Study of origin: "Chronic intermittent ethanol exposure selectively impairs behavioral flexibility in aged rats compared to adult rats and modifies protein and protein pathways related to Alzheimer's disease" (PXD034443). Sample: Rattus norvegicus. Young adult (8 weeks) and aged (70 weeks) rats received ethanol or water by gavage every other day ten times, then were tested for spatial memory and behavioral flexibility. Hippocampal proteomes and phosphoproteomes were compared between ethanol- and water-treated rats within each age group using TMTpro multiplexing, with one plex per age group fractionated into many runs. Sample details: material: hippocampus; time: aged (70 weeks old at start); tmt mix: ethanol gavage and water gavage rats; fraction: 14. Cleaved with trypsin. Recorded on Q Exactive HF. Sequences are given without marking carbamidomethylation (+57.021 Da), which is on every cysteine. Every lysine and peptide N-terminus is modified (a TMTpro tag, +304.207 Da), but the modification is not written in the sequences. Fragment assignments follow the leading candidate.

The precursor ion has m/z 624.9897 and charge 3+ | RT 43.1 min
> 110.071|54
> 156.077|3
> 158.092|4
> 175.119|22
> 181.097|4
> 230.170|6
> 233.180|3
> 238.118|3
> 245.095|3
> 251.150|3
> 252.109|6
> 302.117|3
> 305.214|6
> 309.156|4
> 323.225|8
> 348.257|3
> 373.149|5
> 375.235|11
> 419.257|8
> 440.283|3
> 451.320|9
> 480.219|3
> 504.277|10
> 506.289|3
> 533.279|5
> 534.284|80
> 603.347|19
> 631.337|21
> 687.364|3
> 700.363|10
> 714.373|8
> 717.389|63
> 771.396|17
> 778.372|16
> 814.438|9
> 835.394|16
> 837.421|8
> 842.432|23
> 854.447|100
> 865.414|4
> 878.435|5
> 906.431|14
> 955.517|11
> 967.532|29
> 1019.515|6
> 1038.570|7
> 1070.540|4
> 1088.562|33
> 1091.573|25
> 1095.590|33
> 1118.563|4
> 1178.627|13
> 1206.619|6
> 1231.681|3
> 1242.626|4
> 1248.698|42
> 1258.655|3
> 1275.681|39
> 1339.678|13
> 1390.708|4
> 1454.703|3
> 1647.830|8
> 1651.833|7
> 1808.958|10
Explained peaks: y1 = 175.119, y3 = 375.235, y4 = 504.277, y5 = 603.347, y6 = 717.389, y7 = 854.447, y8 = 967.532, y9 = 1038.570, y10 = 1095.590, y11 = 1242.626, y12 = 1339.678, y13 = 1454.703, b1 = 419.257, b2 = 534.284, b3 = 631.337, b4 = 778.372, b5 = 835.394, b6 = 906.431, b7 = 1019.515, y1-NH3 = 158.092, y6-NH3 = 700.363, y7-NH3 = 837.421, y11-CH4SO = 1178.627, y12-CH4SO = 1275.681, y13-CH4SO = 1390.708, b4-CH4SO = 714.373, b5-CH4SO = 771.396, b6-CH4SO = 842.432, b7-CH4SO = 955.517, b9-CH4SO = 1206.619, a2 = 506.289, a6 = 878.435, internal PM(+15.99) = 245.095, internal IH = 251.150, internal HN = 252.109, internal PM(+15.99)G = 302.117, internal HNVE = 480.219, H immonium = 110.071, tag ion = 305.214
Call: NDPM(+15.99)GAIHNVESLR
ID confidence: confident, 99%
Chemical formula: C72[13C]7H130N22[15N]2O26S; Mass error: -0.6 ppm; Share of listed intensity explained: 77%; Bonds covered: 12 of 13; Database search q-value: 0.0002; Protein's organism: Rattus norvegicus; Observed mass: 1871.947 Da; Stretches of unproven order: S12-L13